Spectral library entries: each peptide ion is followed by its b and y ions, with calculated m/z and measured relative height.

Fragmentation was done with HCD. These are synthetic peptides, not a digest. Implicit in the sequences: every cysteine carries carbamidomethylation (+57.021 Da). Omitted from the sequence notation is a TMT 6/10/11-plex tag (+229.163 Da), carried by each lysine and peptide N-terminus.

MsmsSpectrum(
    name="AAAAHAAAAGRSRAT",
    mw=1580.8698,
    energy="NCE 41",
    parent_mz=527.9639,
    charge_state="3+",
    mz=[120.07, 301.21, 324.18, 326.19, 347.20, 359.70, 361.71, 372.24, 397.23, 430.74, 432.75, 434.24, 443.28, 466.26, 514.32, 534.79, 570.31, 574.83, 605.82, 618.34, 641.34, 651.38, 718.40, 789.43, 860.47, 931.51],
    abundance=[21, 83, 21, 895, 21, 21, 427, 62, 250, 21, 94, 31, 239, 52, 999, 62, 42, 31, 42, 31, 73, 42, 31, 31, 52, 31],
    ann=["y1", "b1", "y6²⁺", "b5²⁺", "y3", "y7²⁺", "b6²⁺", "b2", "b7²⁺", "y9²⁺", "b8²⁺", "y4", "b3", "y10²⁺", "b4", "y11²⁺", "y12²⁺", "b11²⁺", "y13²⁺", "b12²⁺", "y14²⁺", "b5", "y7", "y8", "y9", "y10"]
)

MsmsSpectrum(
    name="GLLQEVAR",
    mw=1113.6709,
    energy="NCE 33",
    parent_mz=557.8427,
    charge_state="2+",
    mz=[175.12, 246.16, 287.19, 345.22, 400.28, 474.27, 513.36, 602.33, 641.42, 715.41, 770.46, 828.49, 869.53, 940.57],
    abundance=[809, 80, 150, 539, 250, 80, 350, 110, 350, 160, 999, 110, 480, 420],
    ann=["y1", "y2", "b1", "y3", "b2", "y4", "b3", "y5", "b4", "y6", "b5", "y7", "b6", "b7"]
)

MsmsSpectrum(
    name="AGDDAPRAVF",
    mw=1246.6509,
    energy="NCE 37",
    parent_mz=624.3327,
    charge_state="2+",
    mz=[166.09, 265.15, 301.21, 358.23, 456.74, 473.26, 492.26, 541.79, 588.28, 589.35, 659.32, 660.38, 756.37, 775.41, 890.44, 947.46],
    abundance=[40, 30, 70, 30, 230, 310, 100, 110, 999, 100, 549, 959, 20, 290, 20, 120],
    ann=["y1", "y2", "b1", "b2", "b7²⁺", "b3", "b8²⁺", "b9²⁺", "b4", "y5", "b5", "y6", "b6", "y7", "y8", "y9"]
)